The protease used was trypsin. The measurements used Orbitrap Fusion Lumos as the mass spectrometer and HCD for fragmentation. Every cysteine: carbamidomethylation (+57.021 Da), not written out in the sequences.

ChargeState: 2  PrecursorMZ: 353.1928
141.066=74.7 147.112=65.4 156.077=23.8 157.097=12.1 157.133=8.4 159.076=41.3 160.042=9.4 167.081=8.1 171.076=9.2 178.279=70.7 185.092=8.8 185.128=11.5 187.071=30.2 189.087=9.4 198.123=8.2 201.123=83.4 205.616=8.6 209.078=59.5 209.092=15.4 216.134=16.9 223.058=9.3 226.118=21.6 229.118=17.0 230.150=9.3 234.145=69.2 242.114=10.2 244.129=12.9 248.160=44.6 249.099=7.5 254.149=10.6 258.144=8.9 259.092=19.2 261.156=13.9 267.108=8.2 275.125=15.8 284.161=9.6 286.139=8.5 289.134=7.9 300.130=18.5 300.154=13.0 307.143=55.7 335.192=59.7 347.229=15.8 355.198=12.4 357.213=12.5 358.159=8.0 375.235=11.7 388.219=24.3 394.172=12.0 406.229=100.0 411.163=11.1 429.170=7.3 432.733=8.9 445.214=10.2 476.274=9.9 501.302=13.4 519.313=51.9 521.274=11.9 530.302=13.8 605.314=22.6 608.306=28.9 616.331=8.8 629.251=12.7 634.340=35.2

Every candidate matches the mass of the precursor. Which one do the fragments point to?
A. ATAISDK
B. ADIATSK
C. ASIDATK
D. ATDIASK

Candidate B. Count of matched b and y ions: 4 for A, 8 for B, 4 for C and 3 for D.

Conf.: very high
Explained peaks:
  147.112 y1
  234.145 y2
  335.192 y3
  406.229 y4
  519.313 y5
  634.340 y6
  187.071 b2
  300.154 b3
  216.134 y2-H2O
  388.219 y4-H2O
  501.302 y5-H2O
  616.331 y6-H2O
  159.076 a2